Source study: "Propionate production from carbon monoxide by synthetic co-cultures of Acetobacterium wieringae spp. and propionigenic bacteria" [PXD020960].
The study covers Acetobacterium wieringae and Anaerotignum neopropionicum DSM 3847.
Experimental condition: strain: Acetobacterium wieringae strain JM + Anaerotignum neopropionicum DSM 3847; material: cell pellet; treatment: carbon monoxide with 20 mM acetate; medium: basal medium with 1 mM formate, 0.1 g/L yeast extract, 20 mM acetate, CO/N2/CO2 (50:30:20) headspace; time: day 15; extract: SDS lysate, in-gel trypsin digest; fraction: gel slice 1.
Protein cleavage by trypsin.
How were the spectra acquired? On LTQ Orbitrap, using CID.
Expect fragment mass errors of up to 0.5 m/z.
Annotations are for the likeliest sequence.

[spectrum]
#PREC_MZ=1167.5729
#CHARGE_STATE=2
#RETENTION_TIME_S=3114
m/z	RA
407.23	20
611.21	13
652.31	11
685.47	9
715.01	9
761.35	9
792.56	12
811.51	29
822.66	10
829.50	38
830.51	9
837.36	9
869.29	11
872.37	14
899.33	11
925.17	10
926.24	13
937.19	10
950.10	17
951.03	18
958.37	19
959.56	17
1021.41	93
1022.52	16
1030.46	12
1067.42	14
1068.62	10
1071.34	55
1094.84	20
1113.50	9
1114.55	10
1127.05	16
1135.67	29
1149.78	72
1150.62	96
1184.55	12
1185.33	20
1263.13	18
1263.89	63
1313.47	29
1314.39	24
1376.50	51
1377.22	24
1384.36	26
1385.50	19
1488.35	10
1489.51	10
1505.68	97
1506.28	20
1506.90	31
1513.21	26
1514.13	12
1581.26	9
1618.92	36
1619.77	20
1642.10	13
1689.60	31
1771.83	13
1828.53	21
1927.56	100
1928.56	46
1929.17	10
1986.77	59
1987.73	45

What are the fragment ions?
  407.23 y3
  950.10 y8
  1021.41 y9
  1150.62 y10
  1263.89 y11
  1376.50 y12
  1505.68 y13
  1618.92 y14
  1689.60 y15
  1986.77 y18
  1067.42 y19^2+
  829.50 b8
  958.37 b9
  1071.34 b10
  1184.55 b11
  1313.47 b12
  1384.36 b13
  1771.83 b16
  1828.53 b17
  1927.56 b18
  830.51 b8 isotope
  1022.52 y9 isotope
  1314.39 b12 isotope
  1385.50 b13 isotope
  1619.77 y14 isotope
  1928.56 b18 isotope
  1987.73 y18 isotope

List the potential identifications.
{"AEM[+15.9949]PAEAIEIIEAEEEGVIFK": "99%"}

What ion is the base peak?
m/z 1927.56 corresponds to b18, i.e. the first 18 residues (AEMPAEAIEIIEAEEEGV), charge 1+.

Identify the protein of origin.
Molybdopterin-dependent oxidoreductase (FXB42_01835, A0A5D0WW32, Acetobacterium wieringae), residues 358 to 378 (other genes whose proteins hold it: 1).